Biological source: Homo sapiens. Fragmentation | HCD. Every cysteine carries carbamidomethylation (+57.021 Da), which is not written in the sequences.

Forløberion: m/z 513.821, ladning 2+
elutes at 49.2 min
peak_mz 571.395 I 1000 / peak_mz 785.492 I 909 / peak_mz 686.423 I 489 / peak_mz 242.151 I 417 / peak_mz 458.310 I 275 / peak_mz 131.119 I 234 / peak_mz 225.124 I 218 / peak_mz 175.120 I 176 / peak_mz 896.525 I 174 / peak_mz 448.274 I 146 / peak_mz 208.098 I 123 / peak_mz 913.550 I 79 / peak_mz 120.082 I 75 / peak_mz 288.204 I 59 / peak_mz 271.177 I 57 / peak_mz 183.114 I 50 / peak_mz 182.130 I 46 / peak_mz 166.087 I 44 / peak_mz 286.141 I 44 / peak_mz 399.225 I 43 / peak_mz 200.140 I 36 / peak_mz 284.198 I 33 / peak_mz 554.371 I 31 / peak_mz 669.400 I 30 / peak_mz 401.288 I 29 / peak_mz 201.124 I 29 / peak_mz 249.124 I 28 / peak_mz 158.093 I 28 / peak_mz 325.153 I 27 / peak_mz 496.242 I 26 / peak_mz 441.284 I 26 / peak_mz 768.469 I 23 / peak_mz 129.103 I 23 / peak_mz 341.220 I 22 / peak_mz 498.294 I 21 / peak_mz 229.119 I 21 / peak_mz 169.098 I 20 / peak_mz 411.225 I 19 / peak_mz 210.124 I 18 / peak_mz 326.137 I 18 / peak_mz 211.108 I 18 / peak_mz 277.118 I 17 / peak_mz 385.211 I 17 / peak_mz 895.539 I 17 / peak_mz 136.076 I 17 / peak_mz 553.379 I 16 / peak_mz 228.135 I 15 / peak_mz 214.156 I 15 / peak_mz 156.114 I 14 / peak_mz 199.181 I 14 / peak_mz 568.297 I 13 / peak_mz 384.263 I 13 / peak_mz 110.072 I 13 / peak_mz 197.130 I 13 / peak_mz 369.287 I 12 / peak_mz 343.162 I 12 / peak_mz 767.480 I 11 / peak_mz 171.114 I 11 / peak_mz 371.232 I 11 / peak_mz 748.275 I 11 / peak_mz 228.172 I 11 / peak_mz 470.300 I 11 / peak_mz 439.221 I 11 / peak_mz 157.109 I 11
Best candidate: IQVDLGLLR (0.99)
Elemental formula: C46H83N13O13
Backbone bonds with an ion: 8 of 8
Taxon: Homo sapiens
Observed mass: 1025.627 Da
Annotation: 175.120 y1, 288.204 y2, 401.288 y3, 458.310 y4, 571.395 y5, 686.423 y6, 785.492 y7, 913.550 y8, 242.151 b2, 341.220 b3, 157.109 y1-18, 158.093 y1-17, 271.177 y2-17, 384.263 y3-17, 441.284 y4-17, 554.371 y5-17, 669.400 y6-17, 767.480 y7-18, 768.469 y7-17, 895.539 y8-18, 896.525 y8-17, 448.274 y8-18^2, 225.124 b2-17, 439.221 b4-17, 214.156 a2, 171.114 LG internal, 200.140 QV-28 internal, 201.124 DL-28 internal, 228.135 QV internal, 229.119 DL internal, 284.198 LGL internal, 286.141 DLG internal, 343.162 QVD internal, 385.211 VDLG internal, 399.225 DLGL internal